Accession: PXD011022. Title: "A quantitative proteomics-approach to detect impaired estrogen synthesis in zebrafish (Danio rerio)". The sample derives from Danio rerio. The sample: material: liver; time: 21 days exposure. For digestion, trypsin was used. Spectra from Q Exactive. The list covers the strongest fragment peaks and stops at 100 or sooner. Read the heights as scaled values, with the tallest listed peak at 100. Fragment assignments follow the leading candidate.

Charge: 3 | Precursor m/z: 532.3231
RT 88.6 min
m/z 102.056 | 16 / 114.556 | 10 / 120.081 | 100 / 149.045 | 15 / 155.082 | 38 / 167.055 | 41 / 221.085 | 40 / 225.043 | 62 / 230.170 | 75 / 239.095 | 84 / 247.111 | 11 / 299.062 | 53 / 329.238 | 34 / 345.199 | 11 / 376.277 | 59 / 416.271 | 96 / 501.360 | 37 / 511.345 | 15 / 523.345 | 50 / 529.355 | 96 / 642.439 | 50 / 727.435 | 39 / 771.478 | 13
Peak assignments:
376.277: y1+
523.345: y2+
727.435: y4+
329.238: b1+
416.271: b2+
529.355: b3+
642.439: b4+
771.478: b5+
511.345: b3-H2O+
501.360: a3+
155.082: int PG
102.056: immonium E
120.081: immonium F
230.170: intact tag
Rank 1: [TMT6plex]-VSIIEPGFFK[TMT6plex] (prob. 99%)
Precursor error: -3.8 ppm
Explained intensity: 69%
Bonds covered: 8 of 9
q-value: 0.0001
Taxon: Danio rerio
Order taken from the database: G7-F8